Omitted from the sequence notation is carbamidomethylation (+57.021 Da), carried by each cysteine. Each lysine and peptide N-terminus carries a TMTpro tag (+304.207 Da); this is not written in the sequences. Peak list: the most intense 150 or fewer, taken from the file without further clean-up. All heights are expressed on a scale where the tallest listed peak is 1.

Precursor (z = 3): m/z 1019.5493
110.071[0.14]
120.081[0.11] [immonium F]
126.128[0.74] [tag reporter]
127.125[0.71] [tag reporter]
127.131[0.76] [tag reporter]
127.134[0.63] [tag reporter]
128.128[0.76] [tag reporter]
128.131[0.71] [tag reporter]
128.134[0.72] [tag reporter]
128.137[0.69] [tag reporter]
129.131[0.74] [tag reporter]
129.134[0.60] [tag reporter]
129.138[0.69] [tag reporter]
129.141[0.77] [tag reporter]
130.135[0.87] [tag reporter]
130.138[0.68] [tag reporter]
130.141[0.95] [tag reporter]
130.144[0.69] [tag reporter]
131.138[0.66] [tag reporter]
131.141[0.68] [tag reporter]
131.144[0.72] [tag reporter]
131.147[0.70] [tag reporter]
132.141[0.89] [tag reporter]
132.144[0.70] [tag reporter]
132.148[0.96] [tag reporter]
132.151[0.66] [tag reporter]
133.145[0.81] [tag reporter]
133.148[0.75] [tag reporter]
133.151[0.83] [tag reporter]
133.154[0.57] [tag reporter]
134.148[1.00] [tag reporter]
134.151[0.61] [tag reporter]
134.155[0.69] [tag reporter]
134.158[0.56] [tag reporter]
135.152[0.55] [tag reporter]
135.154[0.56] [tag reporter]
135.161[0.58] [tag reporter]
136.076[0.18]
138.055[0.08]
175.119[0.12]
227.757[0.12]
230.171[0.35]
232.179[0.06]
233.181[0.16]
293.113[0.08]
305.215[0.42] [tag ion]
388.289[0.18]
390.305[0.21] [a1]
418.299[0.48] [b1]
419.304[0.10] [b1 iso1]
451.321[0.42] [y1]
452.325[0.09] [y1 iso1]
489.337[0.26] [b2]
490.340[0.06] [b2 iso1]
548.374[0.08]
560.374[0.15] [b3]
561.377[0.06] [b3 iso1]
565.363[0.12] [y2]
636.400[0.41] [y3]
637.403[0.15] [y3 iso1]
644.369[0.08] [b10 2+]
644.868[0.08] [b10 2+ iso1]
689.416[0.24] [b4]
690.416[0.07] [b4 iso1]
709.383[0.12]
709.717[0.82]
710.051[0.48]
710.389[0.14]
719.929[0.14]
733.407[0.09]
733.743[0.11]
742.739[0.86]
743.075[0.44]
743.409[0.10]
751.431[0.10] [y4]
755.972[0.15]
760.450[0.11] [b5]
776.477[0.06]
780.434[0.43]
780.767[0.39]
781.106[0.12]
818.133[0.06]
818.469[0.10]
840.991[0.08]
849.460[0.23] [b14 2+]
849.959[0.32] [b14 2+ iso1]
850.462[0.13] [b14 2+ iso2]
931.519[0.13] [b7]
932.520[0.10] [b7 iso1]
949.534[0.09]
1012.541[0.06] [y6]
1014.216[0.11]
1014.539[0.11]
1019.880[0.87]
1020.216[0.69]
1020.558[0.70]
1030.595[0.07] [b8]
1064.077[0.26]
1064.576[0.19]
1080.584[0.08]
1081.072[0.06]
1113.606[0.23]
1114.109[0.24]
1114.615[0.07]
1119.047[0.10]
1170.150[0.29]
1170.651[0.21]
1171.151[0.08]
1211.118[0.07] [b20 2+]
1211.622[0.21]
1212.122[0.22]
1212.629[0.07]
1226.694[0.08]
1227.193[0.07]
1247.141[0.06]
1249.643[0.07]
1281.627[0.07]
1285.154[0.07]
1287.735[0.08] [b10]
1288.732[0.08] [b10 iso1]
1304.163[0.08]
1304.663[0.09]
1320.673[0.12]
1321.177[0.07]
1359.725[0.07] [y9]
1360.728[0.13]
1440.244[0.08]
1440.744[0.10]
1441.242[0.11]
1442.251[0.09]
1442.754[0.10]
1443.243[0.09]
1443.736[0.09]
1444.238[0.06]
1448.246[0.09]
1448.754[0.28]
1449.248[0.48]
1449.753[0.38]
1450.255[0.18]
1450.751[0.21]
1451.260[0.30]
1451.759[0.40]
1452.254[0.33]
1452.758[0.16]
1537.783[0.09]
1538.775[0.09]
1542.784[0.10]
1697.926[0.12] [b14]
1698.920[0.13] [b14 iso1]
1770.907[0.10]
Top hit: LAAEAGNVTRPPTDLSFNFDANK, almost certain, 99%
Mods: only the fixed ones
Molecular formula: C123[13C]14H216N32[15N]4O42
Error: +1.2 ppm
Species: Homo sapiens
Measured neutral mass: 3055.626 Da

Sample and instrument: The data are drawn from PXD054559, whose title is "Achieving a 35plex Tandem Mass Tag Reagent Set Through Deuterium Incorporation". Organism: Homo sapiens. Protease for the digest: trypsin. Fragment ions were generated by HCD.